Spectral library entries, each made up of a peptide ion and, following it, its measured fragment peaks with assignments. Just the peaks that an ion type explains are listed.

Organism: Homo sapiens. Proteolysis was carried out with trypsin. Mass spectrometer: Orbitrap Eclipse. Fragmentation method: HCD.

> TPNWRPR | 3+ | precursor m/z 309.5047
175.118	4	y(1)
272.171	5	y(2)
275.820	33	y(6)³⁺
307.679	9	y(4)²⁺
364.699	33	y(5)²⁺
404.712	13	y(6)-NH3²⁺
411.242	3	y(3)-NH3
413.226	100	y(6)²⁺
597.329	6	y(4)-NH3
711.366	8	y(5)-NH3
728.391	5	y(5)
Probability correct: 0.90

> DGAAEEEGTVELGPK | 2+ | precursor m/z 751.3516
129.102	9	y(1)-H2O
147.113	9	y(1)
173.055	50	b(2)
173.093	9	internal AE-CO
200.102	7	internal GAA
201.087	23	internal AE
216.099	11	a(3)
244.092	100	b(3)
244.164	14	y(2)
259.090	8	internal EE
301.186	40	y(3)
315.129	32	b(4)
329.146	12	internal GAAE
330.130	10	internal AEE
414.270	24	y(4)
416.178	9	a(5)
444.172	17	b(5)
543.312	31	y(5)
573.211	7	b(6)
642.379	23	y(6)
743.432	17	y(7)
800.450	83	y(8)
929.494	76	y(9)
1040.525	20	y(10)-H2O
1058.535	84	y(10)
1169.571	19	y(11)-H2O
1187.577	67	y(11)
1258.609	27	y(12)
Probability correct: 0.99

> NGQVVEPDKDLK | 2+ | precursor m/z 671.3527
129.103	38	y(1)-H2O
147.113	38	y(1)
260.196	28	y(2)
283.103	51	b(3)-NH3
300.129	100	b(3)
399.192	25	b(4)
503.314	19	y(4)
569.286	32	internal PDKDL
577.307	24	y(10)-NH3²⁺
715.396	84	y(6)
844.436	55	y(7)
943.513	84	y(8)
1024.559	24	y(9)-H2O
1042.573	58	y(9)
Probability correct: 0.99